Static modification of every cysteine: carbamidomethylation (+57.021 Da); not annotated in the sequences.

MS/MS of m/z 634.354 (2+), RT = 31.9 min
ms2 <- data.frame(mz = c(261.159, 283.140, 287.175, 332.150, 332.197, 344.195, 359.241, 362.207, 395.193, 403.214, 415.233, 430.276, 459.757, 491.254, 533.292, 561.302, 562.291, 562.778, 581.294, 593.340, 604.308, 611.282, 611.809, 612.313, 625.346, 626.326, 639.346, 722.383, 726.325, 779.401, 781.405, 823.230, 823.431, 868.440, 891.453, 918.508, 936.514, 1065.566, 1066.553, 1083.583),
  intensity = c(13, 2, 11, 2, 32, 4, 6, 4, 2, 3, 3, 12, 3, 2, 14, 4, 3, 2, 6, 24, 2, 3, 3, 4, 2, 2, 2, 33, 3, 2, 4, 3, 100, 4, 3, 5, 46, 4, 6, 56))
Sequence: AIFLTEYALAR (prob. 99%)
Modifications: none; Backbone bonds with an ion: 7 of 10; From protein: Polyketide synthase type I (MXAN_3619, Q1D6B7); Protein's organism: Myxococcus xanthus; Neutral mass: 1266.693 Da; Specificity: one end was not made by the enzyme; Residues whose order the peaks leave open: A1-I2, L9-R11
Peak annotations: 261.159 (internal-IF); 332.197 (b3); 344.195 (internal-FLT-H2O); 359.241 (y3); 362.207 (internal-FLT); 403.214 (y7-H2O^2+); 430.276 (y4); 459.757 (y8-H2O^2+); 533.292 (y9-H2O^2+); 593.340 (y5); 625.346 (precursor-H2O^2+); 722.383 (y6); 823.431 (y7); 891.453 (b8-H2O); 918.508 (y8-H2O); 936.514 (y8); 1065.566 (y9-H2O); 1066.553 (y9-NH3); 1083.583 (y9)

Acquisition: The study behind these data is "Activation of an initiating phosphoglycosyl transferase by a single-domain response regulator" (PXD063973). Sample source (organism): Myxococcus xanthus DK 1622. Conditions of this sample: strain: DK1622 background; material: cells. The protease here was trypsin. Instrument = Orbitrap Exploris 480; fragmentation = HCD.